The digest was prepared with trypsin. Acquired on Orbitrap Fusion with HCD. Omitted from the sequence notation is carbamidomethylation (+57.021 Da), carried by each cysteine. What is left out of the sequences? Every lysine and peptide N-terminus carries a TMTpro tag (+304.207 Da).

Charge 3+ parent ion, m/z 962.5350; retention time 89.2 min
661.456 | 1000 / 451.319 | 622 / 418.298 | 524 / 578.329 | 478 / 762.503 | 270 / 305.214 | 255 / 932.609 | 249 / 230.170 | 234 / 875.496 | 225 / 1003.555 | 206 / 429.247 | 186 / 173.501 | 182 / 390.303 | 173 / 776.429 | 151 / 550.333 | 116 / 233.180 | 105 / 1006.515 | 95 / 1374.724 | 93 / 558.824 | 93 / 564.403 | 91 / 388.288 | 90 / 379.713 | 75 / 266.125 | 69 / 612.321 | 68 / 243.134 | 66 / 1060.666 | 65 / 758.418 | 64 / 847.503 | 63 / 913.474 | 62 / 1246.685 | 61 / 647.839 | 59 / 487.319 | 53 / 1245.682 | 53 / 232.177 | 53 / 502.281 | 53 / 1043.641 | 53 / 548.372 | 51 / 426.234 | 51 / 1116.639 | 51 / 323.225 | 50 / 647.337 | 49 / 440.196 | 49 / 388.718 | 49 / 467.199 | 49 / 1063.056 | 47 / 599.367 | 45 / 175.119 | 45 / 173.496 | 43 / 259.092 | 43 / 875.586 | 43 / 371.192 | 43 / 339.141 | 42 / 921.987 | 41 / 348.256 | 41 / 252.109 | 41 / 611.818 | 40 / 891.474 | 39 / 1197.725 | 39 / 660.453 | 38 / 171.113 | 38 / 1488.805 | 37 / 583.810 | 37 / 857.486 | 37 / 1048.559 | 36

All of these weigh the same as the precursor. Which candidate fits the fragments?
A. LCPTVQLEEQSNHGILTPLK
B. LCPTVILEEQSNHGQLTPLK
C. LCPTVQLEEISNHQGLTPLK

C, i.e. LCPTVQLEEISNHQGLTPLK. Compare the matched b and y ions: 13 for A, 13 for B and 18 for C.

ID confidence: 0.99
Assigned peaks: [(661.456, "y3"), (451.319, "y1"), (418.298, "b1"), (578.329, "b2"), (762.503, "y4"), (305.214, "cleaved tag"), (932.609, "y6"), (875.496, "b5"), (1003.555, "b6"), (390.303, "a1"), (776.429, "b4"), (550.333, "a2"), (1374.724, "b9"), (564.403, "y2"), (266.125, "HQ internal"), (243.134, "LE internal"), (1060.666, "y7"), (758.418, "b4-H2O"), (847.503, "a5"), (913.474, "b13 2+"), (1246.685, "b8 iso1"), (1245.682, "b8"), (1043.641, "y7-NH3"), (426.234, "PTVQ internal"), (1116.639, "b7"), (467.199, "SNHQ internal"), (599.367, "y8 2+"), (259.092, "EE internal"), (875.586, "y5"), (371.192, "QLE internal"), (339.141, "SNH internal"), (252.109, "NH internal"), (1197.725, "y8"), (171.113, "GL internal"), (857.486, "b5-H2O")]